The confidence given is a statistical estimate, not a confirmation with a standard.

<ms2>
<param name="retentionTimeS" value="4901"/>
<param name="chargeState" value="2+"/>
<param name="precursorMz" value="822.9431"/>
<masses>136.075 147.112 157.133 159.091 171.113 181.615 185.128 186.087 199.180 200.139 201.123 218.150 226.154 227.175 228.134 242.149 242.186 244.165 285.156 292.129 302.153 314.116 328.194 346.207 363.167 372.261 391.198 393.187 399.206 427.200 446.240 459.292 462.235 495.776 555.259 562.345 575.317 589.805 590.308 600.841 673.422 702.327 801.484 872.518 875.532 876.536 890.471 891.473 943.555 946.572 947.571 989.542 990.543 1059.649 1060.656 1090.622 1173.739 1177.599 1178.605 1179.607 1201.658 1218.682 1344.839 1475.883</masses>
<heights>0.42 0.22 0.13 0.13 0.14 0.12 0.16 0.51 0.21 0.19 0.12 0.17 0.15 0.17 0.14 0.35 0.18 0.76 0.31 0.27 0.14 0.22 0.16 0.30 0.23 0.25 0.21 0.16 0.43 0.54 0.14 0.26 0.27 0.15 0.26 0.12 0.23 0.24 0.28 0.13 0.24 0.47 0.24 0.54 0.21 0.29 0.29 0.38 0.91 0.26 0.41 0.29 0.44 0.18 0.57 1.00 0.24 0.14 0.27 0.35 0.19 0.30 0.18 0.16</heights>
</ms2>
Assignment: (-17.03)-QMALQFAAQTLLGAAK
Assignment confidence: high, 99%
Modifications: cyclisation to pyroglutamate on the N-terminus
Formula: C74H121N19O21S
Error: +0.7 ppm
Share of listed intensity explained: 40%
Bonds covered: 11 of 15
From protein: Pyrroline-5-carboxylate reductase (P5cr, Q6NP47)
Taxon: Drosophila melanogaster
Neutral mass: 1643.872 Da
Residues whose order the peaks leave open: Q1-A3, T10-L11, G13-A14
Matched peaks: 147.112: y1; 200.139: y2-H2O; 201.123: y2-NH3; 218.150: y2; 242.149: internal LGA; 314.116: b3; 328.194: y4-H2O; 346.207: y4; 399.206: a4; 427.200: b4; 459.292: y5; 555.259: b5; 600.841: y12-H2O++; 673.422: y7; 702.327: b6; 801.484: y8; 872.518: y9; 943.555: y10; 1090.622: y11; 1201.658: y12-NH3; 1218.682: y12
Looks chimeric with: ANVAKATYAVMGLLIAYQVLKPK (3+), giving 186.087: b2; 244.165: y2; 285.156: b3; 372.261: y3; 875.532: y7; 890.471: b9; 946.572: y8; 989.542: b10; 1059.649: y9; 1177.599: b12

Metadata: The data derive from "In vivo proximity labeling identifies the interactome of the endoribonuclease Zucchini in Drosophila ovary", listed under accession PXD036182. The sample is from Drosophila melanogaster. Experimental condition: material: ovary; genotype: transgenic Zucchini-TurboID; treatment: bait: Zucchini-TurboID; extract: streptavidin-enriched biotinylated peptides. Proteins were subjected to digestion with trypsin. The instrument was Orbitrap Eclipse, and the fragmentation method was HCD.